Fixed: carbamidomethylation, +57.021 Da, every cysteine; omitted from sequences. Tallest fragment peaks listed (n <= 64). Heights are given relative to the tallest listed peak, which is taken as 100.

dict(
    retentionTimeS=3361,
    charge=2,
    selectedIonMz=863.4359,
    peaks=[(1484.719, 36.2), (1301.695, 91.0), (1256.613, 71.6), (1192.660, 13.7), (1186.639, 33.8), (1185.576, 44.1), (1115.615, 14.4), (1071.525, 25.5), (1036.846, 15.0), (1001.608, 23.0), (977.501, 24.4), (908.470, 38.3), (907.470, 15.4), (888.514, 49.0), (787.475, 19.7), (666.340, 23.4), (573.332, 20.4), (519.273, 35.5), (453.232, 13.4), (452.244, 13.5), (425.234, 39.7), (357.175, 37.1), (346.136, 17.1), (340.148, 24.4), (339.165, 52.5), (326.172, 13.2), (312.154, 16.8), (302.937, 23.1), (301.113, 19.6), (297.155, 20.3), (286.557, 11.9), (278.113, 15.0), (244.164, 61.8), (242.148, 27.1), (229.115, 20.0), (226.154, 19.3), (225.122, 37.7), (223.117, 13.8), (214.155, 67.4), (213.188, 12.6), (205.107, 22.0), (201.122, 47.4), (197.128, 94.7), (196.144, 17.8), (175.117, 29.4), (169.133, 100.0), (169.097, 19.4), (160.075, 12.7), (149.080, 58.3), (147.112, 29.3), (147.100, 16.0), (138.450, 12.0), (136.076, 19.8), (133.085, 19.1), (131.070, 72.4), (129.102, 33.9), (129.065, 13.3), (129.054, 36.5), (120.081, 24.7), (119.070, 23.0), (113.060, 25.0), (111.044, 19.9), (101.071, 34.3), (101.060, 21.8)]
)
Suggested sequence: QLDIANYELFSSTPK
P(correct): 0.99
Lower-ranked matches: none
Modified residues: none; Theoretical neutral mass: 1724.8621 Da; Precursor error: -2.8 ppm; Matched intensity: 39%; Cleavages seen: 10 of 14; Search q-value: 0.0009; Protein's organism: Homo sapiens; Precursor neutral mass: 1724.857 Da; Order not shown by the fragments: Q1-L2, E8-L9, S11-T13
Explained peaks:
m/z 101.071: a1
m/z 120.081: immonium F
m/z 129.102: y1-18
m/z 136.076: immonium Y
m/z 147.112: y1
m/z 214.155: a2
m/z 225.122: b2-17
m/z 226.154: y2-18
m/z 242.148: b2
m/z 244.164: y2
m/z 339.165: b3-18
m/z 340.148: b3-17
m/z 357.175: b3
m/z 452.244: b4-18
m/z 453.232: b4-17
m/z 519.273: y5
m/z 666.340: y6
m/z 908.470: y8
m/z 1071.525: y9
m/z 1185.576: y10
m/z 1256.613: y11
m/z 1484.719: y13

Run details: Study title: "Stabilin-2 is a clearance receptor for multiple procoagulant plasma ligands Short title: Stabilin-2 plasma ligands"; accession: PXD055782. Derived from Homo sapiens. Sample conditions: material: cultured cells incubated with human plasma; treatment: human plasma and biotin (TurboID proximity labeling); extract: streptavidin pull-down of biotinylated proteins. The enzyme used for digestion was trypsin. Instrument used: Q Exactive. Fragmentation used: HCD.